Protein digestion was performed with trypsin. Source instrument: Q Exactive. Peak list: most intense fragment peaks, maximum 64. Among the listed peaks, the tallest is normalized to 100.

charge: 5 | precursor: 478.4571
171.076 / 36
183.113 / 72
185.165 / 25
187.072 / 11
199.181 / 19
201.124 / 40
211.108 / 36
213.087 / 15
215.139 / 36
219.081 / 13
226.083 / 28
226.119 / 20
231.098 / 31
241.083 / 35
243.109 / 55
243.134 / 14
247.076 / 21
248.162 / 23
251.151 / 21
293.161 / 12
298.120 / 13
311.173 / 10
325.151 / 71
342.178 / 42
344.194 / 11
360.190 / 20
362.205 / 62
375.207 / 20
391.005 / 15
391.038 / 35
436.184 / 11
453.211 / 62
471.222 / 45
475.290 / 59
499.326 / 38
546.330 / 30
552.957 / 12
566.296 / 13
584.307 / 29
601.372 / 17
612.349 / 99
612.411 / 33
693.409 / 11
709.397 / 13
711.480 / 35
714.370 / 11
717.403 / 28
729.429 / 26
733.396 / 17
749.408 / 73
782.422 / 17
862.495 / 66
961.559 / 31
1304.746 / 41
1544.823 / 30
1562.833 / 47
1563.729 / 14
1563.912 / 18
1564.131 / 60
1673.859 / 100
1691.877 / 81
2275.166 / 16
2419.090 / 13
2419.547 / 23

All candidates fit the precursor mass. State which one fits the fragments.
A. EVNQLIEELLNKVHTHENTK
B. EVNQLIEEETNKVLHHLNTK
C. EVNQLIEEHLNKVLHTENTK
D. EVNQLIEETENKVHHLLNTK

Answer: B
b and y ion matches: 8 for A, 15 for B, 8 for C and 11 for D.

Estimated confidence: 99%
Ions assigned: 248.162 y2 | 362.205 y3 | 475.290 y4 | 612.349 y5 | 749.408 y6 | 375.207 y6(2+) | 862.495 y7 | 961.559 y8 | 1304.746 y11 | 717.403 y12(2+) | 1562.833 y13 | 1691.877 y14 | 471.222 b4 | 584.307 b5 | 714.370 b18(3+) | 344.194 y3-H2O | 1544.823 y13-H2O | 1673.859 y14-H2O | 211.108 b2-H2O | 325.151 b3-H2O | 453.211 b4-H2O | 566.296 b5-H2O | 201.124 a2 | 213.087 internal ET-H2O | 215.139 internal IE-CO | 231.098 internal ET | 243.109 internal NQ | 243.134 internal IE | 251.151 internal LH | 342.178 internal VNQ